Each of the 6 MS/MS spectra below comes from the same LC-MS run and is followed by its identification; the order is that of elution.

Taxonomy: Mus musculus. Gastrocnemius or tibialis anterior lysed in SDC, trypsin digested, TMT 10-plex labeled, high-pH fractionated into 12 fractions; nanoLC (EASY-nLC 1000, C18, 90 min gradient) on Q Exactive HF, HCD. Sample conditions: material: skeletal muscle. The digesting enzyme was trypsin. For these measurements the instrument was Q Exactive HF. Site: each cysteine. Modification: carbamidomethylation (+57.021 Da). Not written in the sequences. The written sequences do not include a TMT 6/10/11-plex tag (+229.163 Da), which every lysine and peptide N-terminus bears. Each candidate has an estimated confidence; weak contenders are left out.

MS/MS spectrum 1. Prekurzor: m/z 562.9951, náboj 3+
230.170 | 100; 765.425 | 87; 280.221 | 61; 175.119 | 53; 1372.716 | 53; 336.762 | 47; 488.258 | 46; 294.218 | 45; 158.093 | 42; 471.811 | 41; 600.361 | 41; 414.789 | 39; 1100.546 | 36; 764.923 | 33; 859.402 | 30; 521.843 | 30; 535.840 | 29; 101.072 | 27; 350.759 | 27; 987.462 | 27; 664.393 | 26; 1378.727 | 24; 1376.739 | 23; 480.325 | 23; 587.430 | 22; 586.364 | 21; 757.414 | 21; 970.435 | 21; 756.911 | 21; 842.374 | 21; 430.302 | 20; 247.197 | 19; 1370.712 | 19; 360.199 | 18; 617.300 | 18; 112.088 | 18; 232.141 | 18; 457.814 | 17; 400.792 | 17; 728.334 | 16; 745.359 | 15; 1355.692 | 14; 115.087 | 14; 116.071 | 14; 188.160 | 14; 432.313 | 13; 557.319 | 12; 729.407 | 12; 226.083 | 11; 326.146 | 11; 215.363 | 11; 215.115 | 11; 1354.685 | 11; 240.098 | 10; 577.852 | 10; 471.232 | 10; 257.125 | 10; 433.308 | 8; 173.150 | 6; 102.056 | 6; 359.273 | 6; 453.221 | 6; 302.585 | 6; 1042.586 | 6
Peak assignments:
* 101.072 = immonium Q
* 102.056 = immonium E
* 112.088 = immonium R-NH3
* 158.093 = y1-NH3
* 175.119 = y1
* 215.115 = y2-NH3
* 230.170 = cleaved tag
* 232.141 = y2
* 257.125 = internal QQ
* 294.218 = b1^2
* 350.759 = b2^2
* 360.199 = y3
* 414.789 = b3^2
* 471.232 = y4-NH3
* 471.811 = b4^2
* 488.258 = y4
* 535.840 = b5^2
* 557.319 = precursor-NH3^3
* 587.430 = b1
* 600.361 = b6^2
* 617.300 = y5
* 664.393 = b7^2
* 728.334 = y6-NH3
* 745.359 = y6
* 842.374 = y7-NH3
* 859.402 = y7
* 970.435 = y8-NH3
* 987.462 = y8
* 1100.546 = y9
Sequence: KIQNQEQQGR
Est. probability: 99%
Precursor error: +3.3 ppm
Cleavages seen: 9 of 9
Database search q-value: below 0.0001
Taxon: Mus musculus
Precursor neutral mass: 1685.963 Da

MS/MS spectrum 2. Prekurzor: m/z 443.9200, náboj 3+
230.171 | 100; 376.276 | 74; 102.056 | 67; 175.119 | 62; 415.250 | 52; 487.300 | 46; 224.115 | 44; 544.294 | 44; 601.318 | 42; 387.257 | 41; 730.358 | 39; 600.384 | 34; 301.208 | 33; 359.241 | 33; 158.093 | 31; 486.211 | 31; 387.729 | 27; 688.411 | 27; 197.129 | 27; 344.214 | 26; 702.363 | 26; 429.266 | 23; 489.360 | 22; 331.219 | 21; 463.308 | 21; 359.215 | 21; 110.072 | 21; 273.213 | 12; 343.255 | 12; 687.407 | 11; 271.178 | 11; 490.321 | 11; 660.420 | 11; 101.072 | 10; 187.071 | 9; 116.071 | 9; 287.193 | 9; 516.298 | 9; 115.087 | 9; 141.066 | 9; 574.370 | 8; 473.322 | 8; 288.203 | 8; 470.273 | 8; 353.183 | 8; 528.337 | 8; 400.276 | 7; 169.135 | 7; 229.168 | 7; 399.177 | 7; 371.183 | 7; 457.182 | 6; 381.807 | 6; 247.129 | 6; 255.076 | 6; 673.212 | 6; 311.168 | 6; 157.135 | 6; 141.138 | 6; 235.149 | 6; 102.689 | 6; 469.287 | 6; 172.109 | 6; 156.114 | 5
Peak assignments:
* 101.072 = immonium Q
* 102.056 = immonium E
* 158.093 = y1-NH3
* 175.119 = y1
* 230.171 = cleaved tag
* 271.178 = y2-NH3
* 287.193 = b1
* 288.203 = y2
* 344.214 = b2
* 359.241 = y3
* 387.257 = a3
* 415.250 = b3
* 469.287 = y4-H2O
* 470.273 = y4-NH3
* 487.300 = y4
* 516.298 = a4
* 544.294 = b4
* 600.384 = y5
* 601.318 = b5
* 702.363 = a6
* 730.358 = b6
Sequence: GGAEGELQALR
Est. probability: 90%
Precursor error: +9.8 ppm
Cleavages seen: 10 of 10
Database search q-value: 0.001
Taxon: Mus musculus
Precursor neutral mass: 1328.738 Da

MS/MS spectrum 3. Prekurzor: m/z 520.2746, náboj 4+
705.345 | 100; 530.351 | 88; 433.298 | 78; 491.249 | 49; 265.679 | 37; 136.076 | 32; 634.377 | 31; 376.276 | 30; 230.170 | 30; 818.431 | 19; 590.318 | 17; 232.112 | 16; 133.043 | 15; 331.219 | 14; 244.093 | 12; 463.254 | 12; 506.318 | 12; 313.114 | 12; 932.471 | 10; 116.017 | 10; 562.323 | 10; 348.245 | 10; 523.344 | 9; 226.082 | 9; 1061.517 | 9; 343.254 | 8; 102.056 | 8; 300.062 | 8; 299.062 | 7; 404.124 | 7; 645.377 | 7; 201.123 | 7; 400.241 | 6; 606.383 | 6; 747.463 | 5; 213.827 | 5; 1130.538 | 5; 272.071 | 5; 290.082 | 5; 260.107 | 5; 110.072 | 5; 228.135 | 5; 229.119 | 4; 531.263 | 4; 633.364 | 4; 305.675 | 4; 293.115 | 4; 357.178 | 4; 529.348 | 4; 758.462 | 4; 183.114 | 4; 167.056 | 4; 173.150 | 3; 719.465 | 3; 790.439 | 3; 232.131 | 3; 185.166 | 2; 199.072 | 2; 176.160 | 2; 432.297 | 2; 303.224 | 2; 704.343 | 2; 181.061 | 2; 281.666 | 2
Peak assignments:
* 102.056 = immonium E
* 133.043 = immonium C(cam)
* 201.123 = internal DI-CO
* 226.082 = internal NE-H2O
* 228.135 = internal IN
* 229.119 = internal DI
* 230.170 = cleaved tag
* 232.112 = internal CV-CO
* 244.093 = internal NE
* 260.107 = internal CV
* 265.679 = y3^2
* 272.071 = internal EC-H2O
* 290.082 = internal EC
* 303.224 = a1
* 331.219 = b1
* 357.178 = internal INE
* 376.276 = y1
* 404.124 = internal NEC
* 433.298 = y2
* 463.254 = a2
* 491.249 = b2
* 530.351 = y3
* 562.323 = a3
* 590.318 = b3
* 645.377 = y4
* 705.345 = b4
* 758.462 = y5
* 790.439 = a5
* 818.431 = b5
* 932.471 = b6
* 1061.517 = b7
Sequence: TCVDINECVLDPGK
Est. probability: 99%
Precursor error: +5.0 ppm
Cleavages seen: 12 of 13
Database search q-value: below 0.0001
Taxon: Mus musculus
Precursor neutral mass: 2077.069 Da

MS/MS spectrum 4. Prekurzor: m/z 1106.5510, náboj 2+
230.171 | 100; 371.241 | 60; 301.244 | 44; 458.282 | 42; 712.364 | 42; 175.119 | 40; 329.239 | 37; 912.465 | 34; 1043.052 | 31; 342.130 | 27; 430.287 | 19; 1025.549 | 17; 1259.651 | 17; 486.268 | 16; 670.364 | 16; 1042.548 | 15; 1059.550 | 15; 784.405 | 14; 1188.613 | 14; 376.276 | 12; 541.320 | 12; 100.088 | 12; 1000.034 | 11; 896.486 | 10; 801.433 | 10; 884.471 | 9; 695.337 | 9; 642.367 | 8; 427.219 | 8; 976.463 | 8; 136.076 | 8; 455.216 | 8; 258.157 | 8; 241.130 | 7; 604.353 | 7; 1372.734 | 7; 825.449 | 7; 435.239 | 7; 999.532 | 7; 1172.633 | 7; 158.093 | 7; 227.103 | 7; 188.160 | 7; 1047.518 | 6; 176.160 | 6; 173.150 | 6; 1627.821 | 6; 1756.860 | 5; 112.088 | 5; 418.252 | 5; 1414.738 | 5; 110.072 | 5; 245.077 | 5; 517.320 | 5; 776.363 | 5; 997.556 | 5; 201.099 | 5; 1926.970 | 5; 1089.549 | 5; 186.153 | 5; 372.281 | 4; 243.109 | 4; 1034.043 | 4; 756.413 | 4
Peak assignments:
* 112.088 = immonium R-NH3
* 136.076 = immonium Y
* 158.093 = y1-NH3
* 175.119 = y1
* 230.171 = cleaved tag
* 258.157 = y2-CH4SO
* 301.244 = a1
* 329.239 = b1
* 342.130 = internal PED
* 371.241 = y3-CH4SO
* 430.287 = a2
* 435.239 = y3
* 455.216 = internal IPED
* 458.282 = b2
* 486.268 = y4-CH4SO
* 541.320 = b3-CH4SO
* 670.364 = b4-CH4SO
* 712.364 = y6-CH4SO
* 776.363 = y6
* 784.405 = b5-CH4SO
* 825.449 = y7-CH4SO
* 896.486 = y8-CH4SO
* 912.465 = b6-CH4SO
* 976.463 = b6
* 1025.549 = b7-CH4SO
* 1059.550 = y9-CH4SO
* 1089.549 = b7
* 1172.633 = y10-CH4SO
* 1188.613 = b8-CH4SO
* 1259.651 = b9-CH4SO
* 1372.734 = b10-CH4SO
* 1414.738 = y12-CH4SO
Sequence: VEM[Oxidation]ENQIYAIPEDIM[Oxidation]R
Est. probability: 90%
Precursor error: +5.4 ppm
Cleavages seen: 7 of 15
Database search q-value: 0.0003
Taxon: Mus musculus
Precursor neutral mass: 2211.087 Da

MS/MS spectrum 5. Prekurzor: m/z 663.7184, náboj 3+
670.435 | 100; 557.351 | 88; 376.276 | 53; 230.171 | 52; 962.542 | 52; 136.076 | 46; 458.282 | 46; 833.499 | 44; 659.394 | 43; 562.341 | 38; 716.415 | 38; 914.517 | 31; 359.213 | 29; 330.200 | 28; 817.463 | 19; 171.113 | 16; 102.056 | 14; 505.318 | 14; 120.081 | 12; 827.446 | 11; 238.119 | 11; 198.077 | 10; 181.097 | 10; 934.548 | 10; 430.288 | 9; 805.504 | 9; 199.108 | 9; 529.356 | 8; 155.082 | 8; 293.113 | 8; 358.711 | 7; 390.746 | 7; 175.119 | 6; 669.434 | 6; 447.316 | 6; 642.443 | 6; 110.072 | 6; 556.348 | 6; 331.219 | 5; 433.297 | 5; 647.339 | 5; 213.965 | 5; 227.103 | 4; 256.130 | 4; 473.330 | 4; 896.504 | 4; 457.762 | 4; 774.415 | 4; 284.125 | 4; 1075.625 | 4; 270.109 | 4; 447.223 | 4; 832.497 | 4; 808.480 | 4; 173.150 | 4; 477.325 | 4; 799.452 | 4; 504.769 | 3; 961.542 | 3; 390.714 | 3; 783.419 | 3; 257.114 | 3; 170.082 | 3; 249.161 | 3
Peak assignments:
* 102.056 = immonium E
* 136.076 = immonium Y
* 155.082 = internal GP
* 171.113 = internal PT-CO
* 181.097 = internal PT-H2O
* 199.108 = internal PT
* 230.171 = cleaved tag
* 238.119 = internal PTG-H2O
* 256.130 = internal PTG
* 284.125 = internal PGE
* 293.113 = internal YE
* 330.200 = y4^2
* 331.219 = a1
* 358.711 = y5^2
* 359.213 = b1
* 376.276 = y1
* 430.288 = a2
* 457.762 = y7^2
* 458.282 = b2
* 505.318 = y2
* 529.356 = a3
* 557.351 = b3
* 562.341 = y3
* 642.443 = a4
* 659.394 = y4
* 670.435 = b4
* 716.415 = y5
* 799.452 = y6-H2O
* 805.504 = a5
* 817.463 = y6
* 833.499 = b5
* 896.504 = y7-H2O
* 914.517 = y7
* 934.548 = a6
* 962.542 = b6
* 1075.625 = b7
Sequence: EVVLYEIPTGPGEK
Est. probability: 99%
Precursor error: +4.9 ppm
Cleavages seen: 13 of 13
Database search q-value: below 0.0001
Taxon: Mus musculus
Precursor neutral mass: 1988.133 Da

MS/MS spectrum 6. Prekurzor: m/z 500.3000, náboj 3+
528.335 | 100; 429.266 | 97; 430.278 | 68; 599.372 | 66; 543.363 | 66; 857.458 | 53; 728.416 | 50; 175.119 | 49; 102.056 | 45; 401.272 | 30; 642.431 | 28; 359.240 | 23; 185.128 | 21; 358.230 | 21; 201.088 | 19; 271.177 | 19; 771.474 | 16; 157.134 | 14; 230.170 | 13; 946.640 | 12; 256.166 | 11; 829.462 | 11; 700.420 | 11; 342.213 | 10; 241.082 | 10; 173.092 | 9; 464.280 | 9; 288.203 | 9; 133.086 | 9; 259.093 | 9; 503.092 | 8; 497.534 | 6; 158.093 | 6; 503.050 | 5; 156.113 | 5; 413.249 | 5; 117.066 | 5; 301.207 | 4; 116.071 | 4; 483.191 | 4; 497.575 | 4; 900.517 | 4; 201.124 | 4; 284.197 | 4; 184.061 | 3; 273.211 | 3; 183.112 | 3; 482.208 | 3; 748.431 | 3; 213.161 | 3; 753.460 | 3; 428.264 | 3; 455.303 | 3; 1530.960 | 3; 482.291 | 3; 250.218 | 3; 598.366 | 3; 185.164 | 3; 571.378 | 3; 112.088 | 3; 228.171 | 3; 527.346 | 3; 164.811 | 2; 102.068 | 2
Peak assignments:
* 102.056 = immonium E
* 112.088 = immonium R-NH3
* 157.134 = internal LA-CO
* 158.093 = y1-NH3
* 173.092 = internal AE-CO
* 175.119 = y1
* 185.128 = internal LA
* 185.164 = internal VL-CO
* 201.088 = internal AE
* 213.161 = internal VL
* 230.170 = cleaved tag
* 241.082 = internal EE-H2O
* 256.166 = internal LAA
* 259.093 = internal EE
* 271.177 = y2-NH3
* 273.211 = a1
* 284.197 = internal VLA
* 288.203 = y2
* 301.207 = b1
* 342.213 = y3-NH3
* 358.230 = b2
* 359.240 = y3
* 401.272 = a3
* 413.249 = y4-NH3
* 429.266 = b3
* 430.278 = y4
* 528.335 = b4
* 543.363 = y5
* 571.378 = a5
* 599.372 = b5
* 642.431 = y6
* 700.420 = a6
* 728.416 = b6
* 753.460 = y7-H2O
* 771.474 = y7
* 829.462 = a7
* 857.458 = b7
* 900.517 = y8
Sequence: AGAVAEEVLAAIR
Est. probability: 99%
Precursor error: +4.3 ppm
Cleavages seen: 12 of 12
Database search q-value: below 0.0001
Precursor neutral mass: 1497.878 Da